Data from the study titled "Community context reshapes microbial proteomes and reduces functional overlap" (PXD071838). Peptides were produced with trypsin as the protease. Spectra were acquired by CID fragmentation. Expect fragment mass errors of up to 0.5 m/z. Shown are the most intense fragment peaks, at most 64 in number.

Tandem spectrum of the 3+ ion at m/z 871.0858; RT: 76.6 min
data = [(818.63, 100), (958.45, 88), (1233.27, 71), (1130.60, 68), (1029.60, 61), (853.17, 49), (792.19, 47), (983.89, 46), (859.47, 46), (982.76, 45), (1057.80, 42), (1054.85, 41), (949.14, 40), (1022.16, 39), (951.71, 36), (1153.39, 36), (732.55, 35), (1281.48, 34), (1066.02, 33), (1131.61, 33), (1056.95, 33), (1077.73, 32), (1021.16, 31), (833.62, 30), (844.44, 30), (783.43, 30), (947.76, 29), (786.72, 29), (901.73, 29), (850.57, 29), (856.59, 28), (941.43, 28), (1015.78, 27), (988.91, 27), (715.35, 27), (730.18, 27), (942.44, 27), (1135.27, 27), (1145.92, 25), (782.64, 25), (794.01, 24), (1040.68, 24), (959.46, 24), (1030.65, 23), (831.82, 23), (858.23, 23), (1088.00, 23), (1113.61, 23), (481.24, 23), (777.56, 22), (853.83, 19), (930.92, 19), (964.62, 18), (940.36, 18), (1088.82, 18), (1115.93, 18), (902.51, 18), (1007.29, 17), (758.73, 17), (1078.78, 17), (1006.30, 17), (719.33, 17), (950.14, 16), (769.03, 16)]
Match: YAFVTQGSWIGASLTANENYSGFK
Confidence in the match: near certain, 99%
Other contenders: none close
Formula: C120H171N29O37
Precursor error: -1.3 ppm
Backbone bonds with an ion: 15 of 23
Protein: Raffinose/stachyose/melibiose transport system substrate-binding protein (SAMN02745229_01877, A0A1M5Z072)
Precursor neutral mass: 2610.236 Da
Order taken from the database: Y1-F3, G7-W9, G11-A12, S13-L14, S21-F23
Peak labels:
b4 481.24
y6 715.35
y14++ 730.18
b14-H2O++ 732.55
y15++ 786.72
b15++ 792.19
b16-H2O++ 818.63
y7 844.44
y8-NH3 941.43
b18++ 949.14
y18++ 951.71
y8 958.45
y8 13C 959.46
b19++ 1006.30
y19++ 1015.78
y9 1029.60
y9 13C 1030.65
b9 1040.68
y20++ 1066.02
b20++ 1088.00
y10-NH3 1113.61
y21++ 1115.93
y10 1130.60
y10 13C 1131.61
b23++ 1233.27
b12 1281.48